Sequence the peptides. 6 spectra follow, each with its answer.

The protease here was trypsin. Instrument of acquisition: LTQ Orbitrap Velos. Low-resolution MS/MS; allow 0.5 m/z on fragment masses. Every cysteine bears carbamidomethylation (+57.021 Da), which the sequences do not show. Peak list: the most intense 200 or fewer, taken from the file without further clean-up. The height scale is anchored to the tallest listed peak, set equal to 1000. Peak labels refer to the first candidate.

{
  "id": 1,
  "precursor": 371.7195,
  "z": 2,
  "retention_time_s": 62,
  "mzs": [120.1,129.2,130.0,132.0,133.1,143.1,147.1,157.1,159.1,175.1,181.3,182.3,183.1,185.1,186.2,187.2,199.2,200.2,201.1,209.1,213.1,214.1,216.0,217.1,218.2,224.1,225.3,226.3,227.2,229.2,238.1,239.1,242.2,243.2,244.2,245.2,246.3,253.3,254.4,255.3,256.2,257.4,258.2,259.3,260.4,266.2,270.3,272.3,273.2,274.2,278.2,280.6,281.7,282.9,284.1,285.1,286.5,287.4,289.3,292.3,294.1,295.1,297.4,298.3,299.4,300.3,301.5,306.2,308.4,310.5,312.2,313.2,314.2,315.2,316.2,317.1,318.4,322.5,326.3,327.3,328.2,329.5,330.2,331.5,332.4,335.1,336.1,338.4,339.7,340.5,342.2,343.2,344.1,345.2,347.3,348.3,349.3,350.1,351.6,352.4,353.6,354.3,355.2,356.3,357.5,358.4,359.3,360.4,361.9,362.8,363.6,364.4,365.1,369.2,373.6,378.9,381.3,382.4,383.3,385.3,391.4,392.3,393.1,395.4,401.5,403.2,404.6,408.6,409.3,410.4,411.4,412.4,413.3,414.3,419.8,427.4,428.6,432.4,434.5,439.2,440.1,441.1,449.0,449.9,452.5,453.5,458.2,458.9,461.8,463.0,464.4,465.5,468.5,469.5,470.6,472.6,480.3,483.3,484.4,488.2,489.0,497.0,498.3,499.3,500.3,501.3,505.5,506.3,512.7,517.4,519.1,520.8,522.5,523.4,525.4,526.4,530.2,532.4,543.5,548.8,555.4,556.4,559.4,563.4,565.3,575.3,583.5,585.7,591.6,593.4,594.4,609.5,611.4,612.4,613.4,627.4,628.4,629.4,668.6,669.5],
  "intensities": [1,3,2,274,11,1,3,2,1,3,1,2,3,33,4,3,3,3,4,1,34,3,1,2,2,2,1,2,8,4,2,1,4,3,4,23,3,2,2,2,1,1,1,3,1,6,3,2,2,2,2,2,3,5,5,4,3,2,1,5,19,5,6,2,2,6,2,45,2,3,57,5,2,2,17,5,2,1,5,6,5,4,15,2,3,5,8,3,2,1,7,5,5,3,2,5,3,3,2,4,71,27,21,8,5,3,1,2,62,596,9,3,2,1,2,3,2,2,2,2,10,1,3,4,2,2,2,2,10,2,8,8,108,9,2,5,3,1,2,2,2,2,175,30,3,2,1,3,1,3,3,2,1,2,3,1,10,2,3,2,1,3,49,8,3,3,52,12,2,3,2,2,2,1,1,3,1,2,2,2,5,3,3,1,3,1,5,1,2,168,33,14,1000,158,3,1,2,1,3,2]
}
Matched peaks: 132.0 y1 | 245.2 y2 | 413.3 y4 | 498.3 b5 | 611.4 b6 | 312.2 b3-H2O | 593.4 b6-H2O | 362.8 precursor-H2O^2+ | 414.3 y4 iso1 | 499.3 b5 iso1 | 612.4 b6 iso1
Peptide: ESIPAIL
Est. probability: 98%
Modified residues: none | Chemical formula: C34H59N7O11 | Calculated mass: 741.4273 Da | Order not shown by the fragments: E1-I3, P4-A5

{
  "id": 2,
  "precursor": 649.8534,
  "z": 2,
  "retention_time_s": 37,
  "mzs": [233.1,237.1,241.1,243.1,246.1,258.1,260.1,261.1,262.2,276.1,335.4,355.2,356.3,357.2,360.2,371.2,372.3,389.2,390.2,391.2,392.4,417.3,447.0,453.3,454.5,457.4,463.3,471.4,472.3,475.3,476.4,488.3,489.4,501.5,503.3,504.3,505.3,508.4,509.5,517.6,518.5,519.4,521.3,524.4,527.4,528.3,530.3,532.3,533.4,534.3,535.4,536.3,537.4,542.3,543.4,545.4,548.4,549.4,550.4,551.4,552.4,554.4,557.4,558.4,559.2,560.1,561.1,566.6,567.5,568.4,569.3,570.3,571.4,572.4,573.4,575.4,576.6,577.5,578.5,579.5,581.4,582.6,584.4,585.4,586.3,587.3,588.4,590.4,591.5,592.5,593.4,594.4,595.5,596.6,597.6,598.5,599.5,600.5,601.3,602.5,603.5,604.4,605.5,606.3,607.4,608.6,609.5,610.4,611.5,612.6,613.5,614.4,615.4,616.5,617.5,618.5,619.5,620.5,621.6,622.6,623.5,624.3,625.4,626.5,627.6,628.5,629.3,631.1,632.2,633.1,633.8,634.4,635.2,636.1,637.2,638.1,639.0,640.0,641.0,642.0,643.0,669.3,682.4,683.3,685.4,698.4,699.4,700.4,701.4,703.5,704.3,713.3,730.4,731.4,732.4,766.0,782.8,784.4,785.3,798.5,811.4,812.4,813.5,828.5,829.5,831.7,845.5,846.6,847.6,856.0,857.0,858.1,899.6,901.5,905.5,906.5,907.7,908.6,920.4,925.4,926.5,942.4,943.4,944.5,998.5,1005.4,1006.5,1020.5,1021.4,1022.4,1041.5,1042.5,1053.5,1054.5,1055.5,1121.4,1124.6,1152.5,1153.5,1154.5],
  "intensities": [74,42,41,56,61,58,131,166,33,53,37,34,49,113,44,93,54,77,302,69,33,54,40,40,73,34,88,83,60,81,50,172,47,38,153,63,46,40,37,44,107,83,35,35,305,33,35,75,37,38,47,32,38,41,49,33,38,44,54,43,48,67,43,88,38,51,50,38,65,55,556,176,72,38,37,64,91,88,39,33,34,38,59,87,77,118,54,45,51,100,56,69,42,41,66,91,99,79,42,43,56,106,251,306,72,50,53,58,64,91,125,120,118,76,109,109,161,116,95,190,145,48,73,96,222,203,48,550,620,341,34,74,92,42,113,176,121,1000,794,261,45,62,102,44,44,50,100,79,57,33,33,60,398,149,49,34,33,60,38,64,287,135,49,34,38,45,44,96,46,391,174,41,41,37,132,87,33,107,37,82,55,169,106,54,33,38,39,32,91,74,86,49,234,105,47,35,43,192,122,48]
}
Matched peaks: 246.1 y2 | 488.3 y4 | 730.4 y6 | 942.4 y8 | 1041.5 y9 | 599.5 y10^2+ | 258.1 b2 | 357.2 b3 | 569.3 b5 | 682.4 b6 | 811.4 b7 | 1053.5 b9 | 527.4 b9^2+ | 1152.5 b10 | 241.1 b2-NH3 | 925.4 b8 or y8-NH3 | 489.4 y4 iso1 | 570.3 b5 iso1 | 683.3 b6 iso1 | 731.4 y6 iso1 | 812.4 b7 iso1 | 943.4 y8 iso1 | 1042.5 y9 iso1 | 1054.5 b9 iso1 | 1153.5 b10 iso1
Peptide: TRVPDLENQVK
Est. probability: 99%
Modified residues: none | Chemical formula: C55H95N17O19 | Calculated mass: 1297.6990 Da | Order not shown by the fragments: P4-D5, N8-Q9

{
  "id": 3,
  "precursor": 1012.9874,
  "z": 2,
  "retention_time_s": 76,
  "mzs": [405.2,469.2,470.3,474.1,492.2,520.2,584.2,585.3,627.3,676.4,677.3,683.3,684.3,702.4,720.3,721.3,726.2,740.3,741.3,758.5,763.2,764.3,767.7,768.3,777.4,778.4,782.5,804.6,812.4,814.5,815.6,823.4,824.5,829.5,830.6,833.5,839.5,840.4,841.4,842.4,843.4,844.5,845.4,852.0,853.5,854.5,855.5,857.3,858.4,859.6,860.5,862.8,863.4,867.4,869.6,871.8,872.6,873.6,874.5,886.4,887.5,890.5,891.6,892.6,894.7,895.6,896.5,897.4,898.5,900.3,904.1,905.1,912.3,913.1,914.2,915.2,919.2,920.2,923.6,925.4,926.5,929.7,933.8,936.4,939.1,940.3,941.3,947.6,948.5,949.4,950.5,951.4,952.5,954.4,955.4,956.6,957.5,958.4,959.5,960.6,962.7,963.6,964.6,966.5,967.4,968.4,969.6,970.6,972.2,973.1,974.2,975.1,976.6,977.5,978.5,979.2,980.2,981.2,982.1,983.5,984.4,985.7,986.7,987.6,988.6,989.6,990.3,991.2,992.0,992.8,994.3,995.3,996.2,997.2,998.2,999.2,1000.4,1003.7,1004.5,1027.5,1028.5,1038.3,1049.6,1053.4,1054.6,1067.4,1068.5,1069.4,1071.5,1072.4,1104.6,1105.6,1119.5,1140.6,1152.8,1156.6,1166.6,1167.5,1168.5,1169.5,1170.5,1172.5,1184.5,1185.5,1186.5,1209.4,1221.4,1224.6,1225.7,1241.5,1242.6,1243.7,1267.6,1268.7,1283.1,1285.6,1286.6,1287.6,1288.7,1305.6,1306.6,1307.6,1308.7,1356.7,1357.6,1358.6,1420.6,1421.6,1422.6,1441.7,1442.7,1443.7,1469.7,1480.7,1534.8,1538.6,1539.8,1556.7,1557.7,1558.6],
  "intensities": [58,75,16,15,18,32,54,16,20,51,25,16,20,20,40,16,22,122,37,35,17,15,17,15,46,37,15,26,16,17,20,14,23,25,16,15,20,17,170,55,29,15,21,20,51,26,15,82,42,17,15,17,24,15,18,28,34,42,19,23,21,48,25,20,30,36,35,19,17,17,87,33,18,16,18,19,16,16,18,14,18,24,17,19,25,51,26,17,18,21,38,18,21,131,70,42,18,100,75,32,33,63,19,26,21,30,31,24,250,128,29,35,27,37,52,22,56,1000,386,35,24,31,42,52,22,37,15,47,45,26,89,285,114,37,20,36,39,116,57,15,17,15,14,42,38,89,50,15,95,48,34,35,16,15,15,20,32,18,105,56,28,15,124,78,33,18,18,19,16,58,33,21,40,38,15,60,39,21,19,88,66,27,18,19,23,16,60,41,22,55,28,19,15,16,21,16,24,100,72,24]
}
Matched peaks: 469.2 y3 | 584.2 y4 | 740.3 y6 | 841.4 y7 | 954.4 y8 | 1067.4 y9 | 1168.5 y10 | 1305.6 y11 | 1420.6 y12 | 904.1 y16^2+ | 720.3 b7 | 857.3 b8 | 958.4 b9 | 1071.5 b10 | 1184.5 b11 | 1285.6 b12 | 1441.7 b14 | 1556.7 b15 | 940.3 b9-H2O | 1267.6 b12-H2O | 1003.7 precursor-H2O^2+ | 470.3 y3 iso1 | 585.3 y4 iso1 | 721.3 b7 iso1 | 741.3 y6 iso1 | 842.4 y7 iso1 | 858.4 b8 iso1 | 941.3 b9-H2O iso1 | 955.4 y8 iso1 | 959.5 b9 iso1 | 1068.5 y9 iso1 | 1072.4 b10 iso1 | 1169.5 y10 iso1 | 1185.5 b11 iso1 | 1268.7 b12-H2O iso1 | 1286.6 b12 iso1 | 1306.6 y11 iso1 | 1421.6 y12 iso1 | 1442.7 b14 iso1 | 1557.7 b15 iso1
Peptide: FATGDIDHTLLTGVDFM[+15.9949]R
Est. probability: 85%
Alternatives: FATGEVDHTLLTGVDFM[+15.9949]R [10%]
Modified residues: oxidation on M17 | Chemical formula: C89H137N23O29S | Calculated mass: 2023.9673 Da | Order not shown by the fragments: F1-A2, T3-I6, G13-V14, F16-R18

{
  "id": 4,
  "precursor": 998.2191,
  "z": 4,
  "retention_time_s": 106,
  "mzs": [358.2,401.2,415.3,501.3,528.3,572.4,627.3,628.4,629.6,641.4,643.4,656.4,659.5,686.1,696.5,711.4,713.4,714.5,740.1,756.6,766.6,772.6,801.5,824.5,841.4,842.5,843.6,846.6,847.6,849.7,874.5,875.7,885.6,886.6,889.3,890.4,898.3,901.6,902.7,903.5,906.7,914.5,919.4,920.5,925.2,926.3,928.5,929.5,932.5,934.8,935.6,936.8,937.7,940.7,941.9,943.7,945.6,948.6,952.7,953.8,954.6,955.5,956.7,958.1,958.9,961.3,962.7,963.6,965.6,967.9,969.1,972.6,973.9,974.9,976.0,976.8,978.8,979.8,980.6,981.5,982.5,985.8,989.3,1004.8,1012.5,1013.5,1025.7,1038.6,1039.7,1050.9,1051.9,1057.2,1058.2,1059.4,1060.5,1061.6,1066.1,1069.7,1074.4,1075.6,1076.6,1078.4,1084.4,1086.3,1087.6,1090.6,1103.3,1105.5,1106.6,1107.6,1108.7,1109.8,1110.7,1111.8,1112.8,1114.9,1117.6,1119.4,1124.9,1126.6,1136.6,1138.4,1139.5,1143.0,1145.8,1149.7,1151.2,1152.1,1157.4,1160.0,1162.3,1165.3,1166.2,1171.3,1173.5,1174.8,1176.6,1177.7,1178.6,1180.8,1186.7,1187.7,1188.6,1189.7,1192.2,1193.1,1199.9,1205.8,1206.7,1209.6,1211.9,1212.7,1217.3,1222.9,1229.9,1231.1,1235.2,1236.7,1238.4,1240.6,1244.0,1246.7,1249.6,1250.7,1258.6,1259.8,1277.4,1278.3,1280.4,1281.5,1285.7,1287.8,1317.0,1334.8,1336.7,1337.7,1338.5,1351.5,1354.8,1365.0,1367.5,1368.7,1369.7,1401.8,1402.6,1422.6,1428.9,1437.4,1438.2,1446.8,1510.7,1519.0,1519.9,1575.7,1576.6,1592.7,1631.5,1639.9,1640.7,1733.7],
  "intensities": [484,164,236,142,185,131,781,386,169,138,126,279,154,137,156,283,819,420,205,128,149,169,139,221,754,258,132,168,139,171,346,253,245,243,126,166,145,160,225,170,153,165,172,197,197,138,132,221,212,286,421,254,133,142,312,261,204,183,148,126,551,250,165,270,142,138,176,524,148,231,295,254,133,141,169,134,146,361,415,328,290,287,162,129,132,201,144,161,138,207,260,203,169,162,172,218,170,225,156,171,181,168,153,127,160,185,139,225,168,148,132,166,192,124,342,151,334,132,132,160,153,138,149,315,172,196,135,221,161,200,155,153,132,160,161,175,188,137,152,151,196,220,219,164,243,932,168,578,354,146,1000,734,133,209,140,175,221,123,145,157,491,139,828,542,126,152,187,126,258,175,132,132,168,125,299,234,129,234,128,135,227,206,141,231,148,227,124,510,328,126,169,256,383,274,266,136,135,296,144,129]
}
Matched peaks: 358.2 y3 | 415.3 y4 | 528.3 y5 | 656.4 y6 | 713.4 y7 | 841.4 y8 | 954.6 y9 | 1117.6 y10 | 1188.6 y11 | 1171.3 y20^2+ | 919.4 b8 | 1105.5 b9 | 1176.6 b10 | 1592.7 b13 | 1401.8 b23^2+ | 1437.4 b24^2+ | 824.5 y8-NH3 | 1575.7 b13-NH3 or b26^2+ | 714.5 y7 iso1 | 842.5 y8 iso1 | 955.5 y9 iso1 | 1106.6 b9 iso1 | 1177.7 b10 iso1 | 1189.7 y11 iso1
Peptide: MNIDTDTQWATWEGVLNYYKENEAYLQGQLGNPK
Est. probability: 90%
Modified residues: none | Chemical formula: C178H261N45O58S | Calculated mass: 3988.8578 Da | Order not shown by the fragments: M1-Q8, T11-E13, V15-E23, N32-K34

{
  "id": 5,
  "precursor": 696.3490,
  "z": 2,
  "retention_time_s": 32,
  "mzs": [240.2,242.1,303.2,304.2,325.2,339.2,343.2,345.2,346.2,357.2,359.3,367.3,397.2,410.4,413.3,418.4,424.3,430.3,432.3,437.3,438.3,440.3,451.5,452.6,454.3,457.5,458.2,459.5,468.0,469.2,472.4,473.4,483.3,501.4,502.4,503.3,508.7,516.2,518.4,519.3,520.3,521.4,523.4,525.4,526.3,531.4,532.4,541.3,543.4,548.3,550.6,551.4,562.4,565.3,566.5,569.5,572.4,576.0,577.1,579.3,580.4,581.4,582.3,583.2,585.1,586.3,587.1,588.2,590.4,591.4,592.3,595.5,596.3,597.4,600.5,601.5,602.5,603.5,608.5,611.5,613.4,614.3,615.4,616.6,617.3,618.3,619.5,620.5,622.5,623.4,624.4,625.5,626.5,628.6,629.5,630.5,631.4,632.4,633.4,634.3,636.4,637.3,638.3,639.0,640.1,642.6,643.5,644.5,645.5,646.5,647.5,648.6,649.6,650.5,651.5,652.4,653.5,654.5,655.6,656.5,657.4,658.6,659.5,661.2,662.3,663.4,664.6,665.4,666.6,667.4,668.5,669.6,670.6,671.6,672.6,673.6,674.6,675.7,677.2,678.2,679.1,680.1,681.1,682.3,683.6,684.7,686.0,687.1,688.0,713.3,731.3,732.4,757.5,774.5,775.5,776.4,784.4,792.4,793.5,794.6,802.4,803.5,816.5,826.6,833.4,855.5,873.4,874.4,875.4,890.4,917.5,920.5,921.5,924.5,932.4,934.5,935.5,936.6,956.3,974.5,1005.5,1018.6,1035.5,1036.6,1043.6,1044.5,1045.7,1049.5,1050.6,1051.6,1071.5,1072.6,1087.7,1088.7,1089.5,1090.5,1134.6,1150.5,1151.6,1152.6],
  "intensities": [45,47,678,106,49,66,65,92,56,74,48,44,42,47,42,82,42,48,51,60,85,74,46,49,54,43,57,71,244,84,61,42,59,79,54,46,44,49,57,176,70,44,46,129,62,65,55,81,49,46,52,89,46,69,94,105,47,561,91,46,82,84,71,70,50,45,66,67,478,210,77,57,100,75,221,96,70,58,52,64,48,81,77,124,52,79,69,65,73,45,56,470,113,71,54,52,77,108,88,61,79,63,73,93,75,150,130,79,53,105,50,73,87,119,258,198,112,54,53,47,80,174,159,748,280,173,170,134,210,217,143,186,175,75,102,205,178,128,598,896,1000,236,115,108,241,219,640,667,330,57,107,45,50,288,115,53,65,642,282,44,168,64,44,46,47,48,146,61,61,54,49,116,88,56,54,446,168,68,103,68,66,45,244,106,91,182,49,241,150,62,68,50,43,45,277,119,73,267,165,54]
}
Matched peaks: 303.2 y2 | 519.3 y4 | 590.4 y5 | 661.2 y6 | 774.5 y7 | 934.5 y8 | 1049.5 y9 | 525.4 y9^2+ | 1150.5 y10 | 576.0 y10^2+ | 625.5 y11^2+ | 242.1 b3 | 343.2 b4 | 458.2 b5 | 618.3 b6 | 731.3 b7 | 802.4 b8 | 873.4 b9 | 974.5 b10 | 1089.5 b11 | 572.4 y5-H2O | 325.2 b4-H2O | 440.3 b5-H2O | 713.3 b7-H2O | 1071.5 b11-H2O | 430.3 a5 | 687.1 precursor-H2O^2+ | 520.3 y4 iso1 | 591.4 y5 iso1 | 662.3 y6 iso1 | 732.4 b7 iso1 | 775.5 y7 iso1 | 803.5 b8 iso1 | 874.4 b9 iso1 | 935.5 y8 iso1 | 1050.6 y9 iso1 | 1072.6 b11-H2O iso1 | 1090.5 b11 iso1 | 1151.6 y10 iso1
Peptide: AAVTDCLAATDKR
Est. probability: 99%
Modified residues: only the fixed ones | Chemical formula: C56H98N18O21S | Calculated mass: 1390.6875 Da | Order not shown by the fragments: K12-R13

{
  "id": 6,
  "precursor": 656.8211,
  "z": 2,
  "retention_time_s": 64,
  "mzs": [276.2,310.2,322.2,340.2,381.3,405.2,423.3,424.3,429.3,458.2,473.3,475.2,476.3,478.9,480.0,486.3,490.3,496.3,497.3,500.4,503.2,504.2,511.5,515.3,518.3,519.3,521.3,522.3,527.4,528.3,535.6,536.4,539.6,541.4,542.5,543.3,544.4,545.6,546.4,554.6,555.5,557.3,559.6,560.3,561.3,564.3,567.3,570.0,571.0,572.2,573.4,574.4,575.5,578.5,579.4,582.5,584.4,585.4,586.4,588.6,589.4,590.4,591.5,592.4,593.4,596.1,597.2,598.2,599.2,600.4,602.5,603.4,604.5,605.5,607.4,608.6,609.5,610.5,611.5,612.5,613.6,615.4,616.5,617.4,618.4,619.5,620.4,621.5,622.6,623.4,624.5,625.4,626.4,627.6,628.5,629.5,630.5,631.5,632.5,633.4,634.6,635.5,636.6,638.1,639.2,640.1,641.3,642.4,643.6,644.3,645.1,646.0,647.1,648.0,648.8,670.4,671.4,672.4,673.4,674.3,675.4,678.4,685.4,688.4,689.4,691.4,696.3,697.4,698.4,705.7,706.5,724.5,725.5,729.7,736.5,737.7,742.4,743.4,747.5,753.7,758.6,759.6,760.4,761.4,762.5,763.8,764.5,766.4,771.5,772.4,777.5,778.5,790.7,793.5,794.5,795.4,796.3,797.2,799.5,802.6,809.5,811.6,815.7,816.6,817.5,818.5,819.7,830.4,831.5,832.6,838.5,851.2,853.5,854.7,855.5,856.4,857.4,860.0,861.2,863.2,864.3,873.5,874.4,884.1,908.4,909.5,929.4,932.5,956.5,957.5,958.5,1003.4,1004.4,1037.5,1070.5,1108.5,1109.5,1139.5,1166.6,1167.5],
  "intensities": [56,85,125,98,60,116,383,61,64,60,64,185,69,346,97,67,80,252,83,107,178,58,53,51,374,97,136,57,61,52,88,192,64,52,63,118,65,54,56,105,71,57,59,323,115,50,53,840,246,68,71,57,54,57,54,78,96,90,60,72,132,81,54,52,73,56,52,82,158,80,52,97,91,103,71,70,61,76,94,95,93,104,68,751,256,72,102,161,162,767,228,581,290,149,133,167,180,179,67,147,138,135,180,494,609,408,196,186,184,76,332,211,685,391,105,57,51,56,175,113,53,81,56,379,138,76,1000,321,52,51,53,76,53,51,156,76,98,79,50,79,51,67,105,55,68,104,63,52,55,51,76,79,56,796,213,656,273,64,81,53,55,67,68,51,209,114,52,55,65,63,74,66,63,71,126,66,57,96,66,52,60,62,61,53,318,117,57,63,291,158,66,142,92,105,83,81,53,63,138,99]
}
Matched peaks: 310.2 y2 | 381.3 y3 | 496.3 y4 | 625.4 y5 | 696.3 y6 | 795.4 y7 | 908.4 y8 | 1037.5 y9 | 276.2 b3 | 405.2 b4 | 518.3 b5 | 617.4 b6 | 688.4 b7 | 817.5 b8 | 932.5 b9 | 1166.6 b11 | 678.4 y6-H2O | 500.4 b5-H2O | 670.4 b7-H2O | 490.3 a5 | 497.3 y4 iso1 | 519.3 b5 iso1 | 618.4 b6 iso1 | 626.4 y5 iso1 | 689.4 b7 iso1 | 697.4 y6 iso1 | 796.3 y7 iso1 | 818.5 b8 iso1 | 909.5 y8 iso1 | 1167.5 b11 iso1
Peptide: GFAELVAEDAYK
Est. probability: 99%
Modified residues: none | Chemical formula: C60H89N13O20 | Calculated mass: 1311.6347 Da | Order not shown by the fragments: G1-A3